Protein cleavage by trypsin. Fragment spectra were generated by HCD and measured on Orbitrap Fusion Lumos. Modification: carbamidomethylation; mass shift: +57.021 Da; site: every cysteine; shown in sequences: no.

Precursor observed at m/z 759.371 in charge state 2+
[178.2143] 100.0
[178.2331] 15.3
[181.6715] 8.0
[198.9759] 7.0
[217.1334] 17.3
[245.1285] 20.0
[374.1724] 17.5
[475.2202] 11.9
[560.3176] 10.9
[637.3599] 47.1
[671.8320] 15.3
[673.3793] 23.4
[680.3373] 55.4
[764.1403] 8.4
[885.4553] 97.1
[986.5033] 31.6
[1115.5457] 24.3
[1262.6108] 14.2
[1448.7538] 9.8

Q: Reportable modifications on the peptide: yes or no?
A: Yes. What should be reported: a diglycine remnant of ubiquitin on K11.

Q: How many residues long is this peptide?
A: Number of residues: 13.

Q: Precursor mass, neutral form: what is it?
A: The expression (m/z − 1.00728) × 2 evaluates to 1516.727 Da.

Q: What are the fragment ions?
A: y5 (673.3793); y7 (885.4553); y8 (986.5033); y9 (1115.5457); y10 (1262.6108); y11++ (680.3373); int PF-CO (217.1334); int PF (245.1285); int PFE (374.1724); int TPFE (475.2202)

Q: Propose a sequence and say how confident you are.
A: GTPFETPDQGK(+114.04)AR
Certainty: 0.99

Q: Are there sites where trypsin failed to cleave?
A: Missed cleavages: none.